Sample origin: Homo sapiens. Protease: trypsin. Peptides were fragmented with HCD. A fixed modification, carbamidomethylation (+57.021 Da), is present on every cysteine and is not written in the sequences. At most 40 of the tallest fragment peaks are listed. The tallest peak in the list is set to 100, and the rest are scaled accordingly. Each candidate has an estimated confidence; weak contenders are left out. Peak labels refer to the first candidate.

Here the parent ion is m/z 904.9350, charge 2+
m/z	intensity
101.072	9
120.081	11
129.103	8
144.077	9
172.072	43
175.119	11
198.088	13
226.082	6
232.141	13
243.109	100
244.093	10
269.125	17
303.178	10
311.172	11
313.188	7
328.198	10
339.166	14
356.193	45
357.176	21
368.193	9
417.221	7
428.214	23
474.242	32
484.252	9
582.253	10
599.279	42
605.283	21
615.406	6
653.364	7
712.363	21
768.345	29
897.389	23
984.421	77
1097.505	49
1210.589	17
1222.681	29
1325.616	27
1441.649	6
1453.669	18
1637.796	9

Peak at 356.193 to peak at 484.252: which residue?
For a gap of 128.059, the match is glutamine (Q), with residue mass 128.059.

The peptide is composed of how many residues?
16 residues.

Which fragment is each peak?
175.119 → y1
232.141 → y2
303.178 → y3
417.221 → y4
474.242 → y5
605.283 → y6
768.345 → y7
897.389 → y8
984.421 → y9
1097.505 → y10
1210.589 → y11
1325.616 → y12
1453.669 → y13
1637.796 → y15
172.072 → b1
243.109 → b2
356.193 → b3
484.252 → b4
599.279 → b5
712.363 → b6
226.082 → b2-NH3
339.166 → b3-NH3
582.253 → b5-NH3
144.077 → a1
328.198 → a3
244.093 → QD internal
313.188 → ALQ internal
357.176 → LQD internal
428.214 → ALQD internal
101.072 → imm. Q

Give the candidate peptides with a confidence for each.
(carb)-QALQDLLSEYMGNAGR (almost certain)

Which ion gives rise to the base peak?
m/z 243.109 is due to b2, that is, the first 2 residues (QA), charge 1+.

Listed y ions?
y1, y2, y3, y4, y5, y6, y7, y8, y9, y10, y11, y12, y13 and y15.

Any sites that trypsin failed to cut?
Missed sites: 0.